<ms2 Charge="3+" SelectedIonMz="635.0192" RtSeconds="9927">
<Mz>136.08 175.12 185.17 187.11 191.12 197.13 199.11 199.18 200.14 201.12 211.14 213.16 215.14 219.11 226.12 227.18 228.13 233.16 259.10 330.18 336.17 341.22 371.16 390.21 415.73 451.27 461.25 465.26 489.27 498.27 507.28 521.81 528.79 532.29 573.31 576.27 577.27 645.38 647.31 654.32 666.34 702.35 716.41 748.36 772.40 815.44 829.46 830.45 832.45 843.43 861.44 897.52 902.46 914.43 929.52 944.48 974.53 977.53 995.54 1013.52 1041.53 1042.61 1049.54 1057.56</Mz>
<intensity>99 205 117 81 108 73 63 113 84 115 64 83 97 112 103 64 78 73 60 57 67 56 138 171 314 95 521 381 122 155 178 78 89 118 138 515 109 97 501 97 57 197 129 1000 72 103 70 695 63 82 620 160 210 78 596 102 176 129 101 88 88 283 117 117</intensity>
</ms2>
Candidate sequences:
#1 PTHPVLANVLLTADAGTGR (confidence 0.99)
PTMs: none
Molecular formula: C83H139N25O26
Calculated monoisotopic mass: 1902.0323 Da
Bonds covered: 14 of 18
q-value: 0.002
Stretches of unproven order: P1-T2, P4-V5, G16-G18
Peak assignments: y(1) = 175.12, y(4) = 390.21, y(5) = 461.25, y(6) = 576.27, y(7) = 647.31, y(8) = 748.36, y(9) = 861.44, y(10) = 974.53, b(2) = 199.11, b(3) = 336.17, b(5) = 532.29, b(6) = 645.38, b(7) = 716.41, b(8) = 830.45, b(8)++ = 415.73, b(9) = 929.52, b(9)++ = 465.26, b(10) = 1042.61, b(10)++ = 521.81, y(9)-H2O = 843.43, y(11)-NH3++ = 528.79, int(VL-CO) = 185.17, int(PV) = 197.13, int(LL-CO) = 199.18, int(VL) = 213.16, int(LT) = 215.14, int(LL) = 227.18

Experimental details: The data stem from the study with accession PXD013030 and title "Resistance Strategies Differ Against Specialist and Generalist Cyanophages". Recorded for this sample: organism: Synechococcus; treatment: cyanophage infection. Digestion was done with trypsin. Note that the data were acquired on Q Exactive with HCD fragmentation.